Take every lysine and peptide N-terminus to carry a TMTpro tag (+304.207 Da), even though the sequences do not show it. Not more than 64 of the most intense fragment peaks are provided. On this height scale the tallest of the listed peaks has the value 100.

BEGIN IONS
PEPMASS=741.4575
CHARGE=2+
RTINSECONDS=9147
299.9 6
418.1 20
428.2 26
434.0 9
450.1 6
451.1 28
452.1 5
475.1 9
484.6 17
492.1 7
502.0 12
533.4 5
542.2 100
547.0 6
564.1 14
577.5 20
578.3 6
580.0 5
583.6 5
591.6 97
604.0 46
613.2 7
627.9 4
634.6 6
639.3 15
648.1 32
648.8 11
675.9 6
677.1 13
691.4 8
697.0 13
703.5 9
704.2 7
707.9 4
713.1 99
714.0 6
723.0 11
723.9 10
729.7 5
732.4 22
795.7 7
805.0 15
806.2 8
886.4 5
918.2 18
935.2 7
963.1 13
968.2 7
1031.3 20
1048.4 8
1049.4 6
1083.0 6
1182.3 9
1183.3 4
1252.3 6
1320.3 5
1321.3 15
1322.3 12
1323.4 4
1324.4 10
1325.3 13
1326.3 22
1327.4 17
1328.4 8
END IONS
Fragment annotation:
648.1	a3+
451.1	y1+
732.4	precursor-H2O++
1031.3	b6+
918.2	b5+
805.0	b4+
564.1	y2+
677.1	y3+
434.0	b1+
1048.4	y6+
935.2	y5+
675.9	b3+
1049.4	y6+ M+1
452.1	y1+ M+1
Assignment: ELEELLK [0.70]; EIEELIK [0.25]
The I/L forms fit the peaks equally well.

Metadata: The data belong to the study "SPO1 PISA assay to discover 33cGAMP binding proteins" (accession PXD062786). The sample is from Bacillus phage SPO1. The sample: material: phage-infected cell lysate; extract: soluble protein after heat treatment (PISA); multiplexed conditions: buffer control, 3′3′-cGAMP 200 µM, 3′3′-cGG 200 µM; heat gradient 48–58 °C. The digestion used trypsin. Mass spectrometer: Orbitrap Eclipse. Fragmentation method: CID. The fragment scans are low resolution (about ±0.5 m/z).